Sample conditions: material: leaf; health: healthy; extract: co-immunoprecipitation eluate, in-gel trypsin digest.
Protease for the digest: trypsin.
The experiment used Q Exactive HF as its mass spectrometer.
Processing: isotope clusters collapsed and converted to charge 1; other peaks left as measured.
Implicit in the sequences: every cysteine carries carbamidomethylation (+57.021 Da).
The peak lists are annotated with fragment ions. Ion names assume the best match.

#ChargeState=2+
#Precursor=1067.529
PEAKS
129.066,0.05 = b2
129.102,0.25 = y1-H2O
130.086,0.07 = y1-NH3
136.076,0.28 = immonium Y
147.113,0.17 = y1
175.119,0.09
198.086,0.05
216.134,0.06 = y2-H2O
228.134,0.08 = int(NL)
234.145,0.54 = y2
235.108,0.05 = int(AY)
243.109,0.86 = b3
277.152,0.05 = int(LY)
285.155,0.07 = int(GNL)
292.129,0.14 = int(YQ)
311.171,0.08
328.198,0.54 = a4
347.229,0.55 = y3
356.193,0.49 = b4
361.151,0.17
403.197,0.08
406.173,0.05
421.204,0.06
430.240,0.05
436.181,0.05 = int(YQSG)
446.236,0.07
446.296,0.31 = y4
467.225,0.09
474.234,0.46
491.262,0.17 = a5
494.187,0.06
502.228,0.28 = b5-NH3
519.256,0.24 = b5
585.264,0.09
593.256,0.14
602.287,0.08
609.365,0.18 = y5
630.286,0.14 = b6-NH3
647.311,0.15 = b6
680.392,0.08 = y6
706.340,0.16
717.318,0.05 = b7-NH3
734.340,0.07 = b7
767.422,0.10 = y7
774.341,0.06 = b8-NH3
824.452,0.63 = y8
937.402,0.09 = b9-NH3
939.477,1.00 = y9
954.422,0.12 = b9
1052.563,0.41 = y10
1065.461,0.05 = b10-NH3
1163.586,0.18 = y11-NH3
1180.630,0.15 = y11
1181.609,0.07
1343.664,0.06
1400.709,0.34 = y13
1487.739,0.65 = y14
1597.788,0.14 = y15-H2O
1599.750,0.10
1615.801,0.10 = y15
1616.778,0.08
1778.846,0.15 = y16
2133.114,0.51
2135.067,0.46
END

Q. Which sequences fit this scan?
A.
  AGNLYQSGYQLN[Deamidated]GSAYVISK: high, 99%

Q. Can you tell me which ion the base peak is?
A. m/z 939.477 is due to y9, that is, the last 9 residues (NGSAYVISK), charge 1+.

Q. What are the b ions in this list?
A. b2, b3, b4, b5, b6, b7 and b9.

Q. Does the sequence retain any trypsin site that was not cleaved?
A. Zero.